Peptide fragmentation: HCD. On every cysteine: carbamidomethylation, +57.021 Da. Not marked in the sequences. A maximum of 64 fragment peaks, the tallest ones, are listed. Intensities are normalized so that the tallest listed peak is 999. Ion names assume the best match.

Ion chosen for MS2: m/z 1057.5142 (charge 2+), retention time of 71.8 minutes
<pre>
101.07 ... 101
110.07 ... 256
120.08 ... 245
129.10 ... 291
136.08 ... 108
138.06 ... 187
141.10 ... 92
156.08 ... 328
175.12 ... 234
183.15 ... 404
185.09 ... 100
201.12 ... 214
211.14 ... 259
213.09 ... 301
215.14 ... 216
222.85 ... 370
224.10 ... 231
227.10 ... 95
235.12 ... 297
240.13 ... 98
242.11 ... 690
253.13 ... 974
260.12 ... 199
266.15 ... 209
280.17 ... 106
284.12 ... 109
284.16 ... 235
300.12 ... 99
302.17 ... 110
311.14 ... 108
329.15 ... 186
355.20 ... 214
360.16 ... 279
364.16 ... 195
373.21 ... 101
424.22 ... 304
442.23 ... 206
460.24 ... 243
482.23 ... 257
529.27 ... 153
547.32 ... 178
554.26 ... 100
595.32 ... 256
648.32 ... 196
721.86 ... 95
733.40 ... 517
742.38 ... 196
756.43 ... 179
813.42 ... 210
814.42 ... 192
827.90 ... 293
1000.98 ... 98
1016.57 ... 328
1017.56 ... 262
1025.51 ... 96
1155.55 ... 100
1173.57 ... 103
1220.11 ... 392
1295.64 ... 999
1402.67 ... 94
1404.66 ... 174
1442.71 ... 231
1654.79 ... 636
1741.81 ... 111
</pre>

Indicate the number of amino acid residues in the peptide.
A total of 19 residues.

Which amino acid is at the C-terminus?
Histidine (H).

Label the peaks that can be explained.
156.08 -> y1 | 253.13 -> y2 | 482.23 -> y4 | 595.32 -> y5 | 742.38 -> y6 | 813.42 -> y7 | 1295.64 -> y11 | 648.32 -> y11^2 | 1442.71 -> y12 | 721.86 -> y12^2 | 1654.79 -> y14 | 827.90 -> y14^2 | 1741.81 -> y15 | 260.12 -> b3 | 373.21 -> b4 | 460.24 -> b5 | 235.12 -> y2-H2O | 364.16 -> y3-NH3 | 242.11 -> b3-H2O | 355.20 -> b4-H2O | 442.23 -> b5-H2O | 185.09 -> internal SP | 201.12 -> internal LS | 213.09 -> internal PD | 215.14 -> internal TL | 227.10 -> internal PE | 284.16 -> internal STL-H2O | 300.12 -> internal SPD | 302.17 -> internal STL | 360.16 -> internal PDF | 554.26 -> internal PEQQA | 101.07 -> imm(Q) | 110.07 -> imm(H) | 120.08 -> imm(F)

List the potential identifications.
1. ASTLSPDFPEQQAFLTQPH	0.99

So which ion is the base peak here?
The peak at m/z 1295.64 is y11: the last 11 residues (PEQQAFLTQPH), charge 1+.

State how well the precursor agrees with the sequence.
The computed m/z is 1057.5131; the error is therefore +1.0 ppm.